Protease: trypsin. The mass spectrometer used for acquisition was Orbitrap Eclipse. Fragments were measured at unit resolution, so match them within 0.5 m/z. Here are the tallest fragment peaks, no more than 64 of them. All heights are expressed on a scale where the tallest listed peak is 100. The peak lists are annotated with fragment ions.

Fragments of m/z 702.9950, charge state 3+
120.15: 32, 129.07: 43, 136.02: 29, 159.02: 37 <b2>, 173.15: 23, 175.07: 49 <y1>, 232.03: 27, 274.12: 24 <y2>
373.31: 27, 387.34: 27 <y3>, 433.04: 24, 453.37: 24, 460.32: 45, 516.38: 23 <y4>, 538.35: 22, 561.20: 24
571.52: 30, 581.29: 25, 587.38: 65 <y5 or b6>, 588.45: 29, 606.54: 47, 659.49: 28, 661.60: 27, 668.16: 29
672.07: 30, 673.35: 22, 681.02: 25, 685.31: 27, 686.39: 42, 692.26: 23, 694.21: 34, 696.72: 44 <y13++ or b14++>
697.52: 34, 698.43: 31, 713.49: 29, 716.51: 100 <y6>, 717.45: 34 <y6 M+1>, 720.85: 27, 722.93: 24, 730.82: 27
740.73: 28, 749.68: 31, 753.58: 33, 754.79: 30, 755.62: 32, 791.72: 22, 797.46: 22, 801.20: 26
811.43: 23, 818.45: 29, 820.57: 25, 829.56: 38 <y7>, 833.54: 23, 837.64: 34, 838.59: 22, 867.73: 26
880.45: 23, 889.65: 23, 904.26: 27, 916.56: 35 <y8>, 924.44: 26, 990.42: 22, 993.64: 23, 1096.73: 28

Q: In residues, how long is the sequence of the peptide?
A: 20 residues in total.

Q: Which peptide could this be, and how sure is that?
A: ASEGELETDDGSSLEAELVR
Certainty: secure
Could also be: -

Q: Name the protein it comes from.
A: ABC1 family protein (TGME49_259115, S8F159), residues 1273 to 1292.

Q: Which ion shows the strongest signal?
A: m/z 716.51 is y6: the last 6 residues (EAELVR), charge 1+.

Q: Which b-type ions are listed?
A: b2.